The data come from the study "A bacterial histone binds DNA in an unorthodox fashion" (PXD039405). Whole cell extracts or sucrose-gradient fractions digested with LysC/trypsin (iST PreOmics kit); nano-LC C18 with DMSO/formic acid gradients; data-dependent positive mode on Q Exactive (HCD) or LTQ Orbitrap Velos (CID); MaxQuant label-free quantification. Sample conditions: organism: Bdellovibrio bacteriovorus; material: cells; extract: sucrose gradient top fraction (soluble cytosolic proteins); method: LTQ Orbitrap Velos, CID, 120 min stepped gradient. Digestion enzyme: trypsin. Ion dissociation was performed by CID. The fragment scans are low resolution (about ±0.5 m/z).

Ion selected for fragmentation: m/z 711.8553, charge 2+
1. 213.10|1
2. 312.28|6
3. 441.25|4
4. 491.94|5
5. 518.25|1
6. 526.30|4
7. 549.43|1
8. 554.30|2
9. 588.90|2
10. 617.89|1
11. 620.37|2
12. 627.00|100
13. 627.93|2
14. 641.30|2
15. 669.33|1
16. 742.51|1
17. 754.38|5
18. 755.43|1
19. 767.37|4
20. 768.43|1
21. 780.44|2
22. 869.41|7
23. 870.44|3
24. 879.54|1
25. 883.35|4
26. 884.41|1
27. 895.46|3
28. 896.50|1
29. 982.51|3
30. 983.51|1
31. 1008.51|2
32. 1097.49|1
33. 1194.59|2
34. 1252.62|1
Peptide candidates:
#1 DLPDIDLDVDHR, fairly confident, 90%
Precursor error: +12.2 ppm; Matched intensity: 13%; Order taken from the database: D1-L2, P3-D4, L7-D10, H11-R12
What each peak is: y_2 at 312.28, y_8 at 982.51, y_8++ at 491.94, y_10 at 1194.59, b_4 at 441.25, b_5 at 554.30, b_6 at 669.33, y_8 isotope at 983.51